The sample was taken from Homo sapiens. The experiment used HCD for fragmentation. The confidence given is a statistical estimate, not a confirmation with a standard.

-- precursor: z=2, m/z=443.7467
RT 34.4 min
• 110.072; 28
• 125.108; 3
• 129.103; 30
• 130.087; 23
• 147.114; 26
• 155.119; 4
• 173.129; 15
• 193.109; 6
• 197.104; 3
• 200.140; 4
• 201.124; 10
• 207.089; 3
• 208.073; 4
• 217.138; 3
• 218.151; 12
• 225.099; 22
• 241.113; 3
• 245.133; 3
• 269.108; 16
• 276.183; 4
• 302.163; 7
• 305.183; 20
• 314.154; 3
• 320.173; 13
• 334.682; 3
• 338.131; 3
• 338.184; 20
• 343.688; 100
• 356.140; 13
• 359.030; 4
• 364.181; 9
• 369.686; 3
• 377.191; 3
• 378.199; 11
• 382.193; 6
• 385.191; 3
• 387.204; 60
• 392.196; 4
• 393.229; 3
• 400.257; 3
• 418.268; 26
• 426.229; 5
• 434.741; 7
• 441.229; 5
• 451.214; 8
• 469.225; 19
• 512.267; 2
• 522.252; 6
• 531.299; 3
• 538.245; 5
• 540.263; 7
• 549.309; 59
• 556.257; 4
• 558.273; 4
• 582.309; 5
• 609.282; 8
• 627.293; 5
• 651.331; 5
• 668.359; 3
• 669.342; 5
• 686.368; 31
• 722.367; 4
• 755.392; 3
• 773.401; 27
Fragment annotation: H immonium 110.072, y1-H2O 129.103, y1-NH3 130.087, y1 147.114, a2 173.129, int. SH-CO 197.104, y2-H2O 200.140, b2 201.124, int. SH-H2O 207.089, int. ML-CO 217.138, y2 218.151, int. SH 225.099, int. HM-CO 241.113, int. ML 245.133, int. HM 269.108, y3 305.183, b3-H2O 320.173, y6-H2O^2 334.682, int. SHM-H2O 338.131, b3 338.184, y6^2 343.688, int. SHM 356.140, y7-H2O^2 378.199, int. HML 382.193, y7^2 387.204, y4-H2O 400.257, y4 418.268, precursor-H2O^2 434.741, a4 441.229, b4-H2O 451.214, b4 469.225, y5-H2O 531.299, y5 549.309, b5 582.309, b6-H2O 651.331, y6-H2O 668.359, b6 669.342, y6 686.368, b7-H2O 722.367, y7-H2O 755.392, y7 773.401
Candidate: LSHMLSAK
Probability correct: 0.99
PTMs: none; Precursor mass error: +5.2 ppm; Backbone bonds with an ion: 7 of 7; Protein match: Coatomer subunit beta (COPB1, P53618); Location: 639-646; Organism: Homo sapiens